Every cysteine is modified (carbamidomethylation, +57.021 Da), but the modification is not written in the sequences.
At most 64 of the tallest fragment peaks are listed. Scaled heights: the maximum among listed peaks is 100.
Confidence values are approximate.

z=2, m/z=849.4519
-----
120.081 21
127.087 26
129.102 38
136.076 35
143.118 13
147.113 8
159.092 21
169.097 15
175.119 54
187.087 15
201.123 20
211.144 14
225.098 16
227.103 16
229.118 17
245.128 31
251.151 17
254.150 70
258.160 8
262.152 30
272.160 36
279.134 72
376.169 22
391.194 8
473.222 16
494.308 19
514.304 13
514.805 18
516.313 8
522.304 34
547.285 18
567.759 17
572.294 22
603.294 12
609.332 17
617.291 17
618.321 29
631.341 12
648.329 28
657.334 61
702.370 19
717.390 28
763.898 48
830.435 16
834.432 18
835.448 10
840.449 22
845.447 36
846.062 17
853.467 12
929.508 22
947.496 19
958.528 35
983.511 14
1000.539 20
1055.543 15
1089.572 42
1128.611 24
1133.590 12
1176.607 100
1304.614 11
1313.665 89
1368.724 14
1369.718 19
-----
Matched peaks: 175.119 (y1); 201.123 (int. SL); 225.098 (int. HS); 229.118 (int. VE); 245.128 (y2-NH3); 251.151 (int. IH); 254.150 (b3-H2O); 262.152 (y2); 272.160 (b3); 391.194 (y3); 494.308 (a5); 522.304 (b5); 547.285 (y5); 609.332 (b6); 618.321 (y6); 648.329 (y12-H2O++); 657.334 (y12++); 717.390 (y7); 835.448 (b8-H2O); 840.449 (parent-H2O++); 845.447 (y8); 853.467 (b8); 958.528 (y9); 1089.572 (y10); 1176.607 (y11); 1313.665 (y12)
Candidates: {"ASLIHSMLQVAGVESR": 0.99}
PTMs: none
Precursor error: -2.2 ppm
Explained intensity: 54%
Protein: Conserved domain protein (MXAN_1193, Q1DD21)
Residues: 908-923
Neutral mass: 1696.889 Da
Order not fixed by the main ion series: A1-L3, G12-V13
Probably mixed in: APSTDVHPEEAVALGAAVQADELVR [z=3] - 169.097 (b2); 516.313 (y4); 631.341 (y5); 830.435 (y7); 929.508 (y8); 1000.539 (y9); 1304.614 (b13)

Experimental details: This one is from Myxococcus xanthus DK 1622. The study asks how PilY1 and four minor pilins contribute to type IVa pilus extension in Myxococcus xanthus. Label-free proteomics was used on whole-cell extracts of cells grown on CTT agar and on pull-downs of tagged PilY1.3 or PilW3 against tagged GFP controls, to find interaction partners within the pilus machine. The sample: strain: DK1622 derivative. Proteins were cut into peptides with trypsin. The instrument in this experiment was Q Exactive.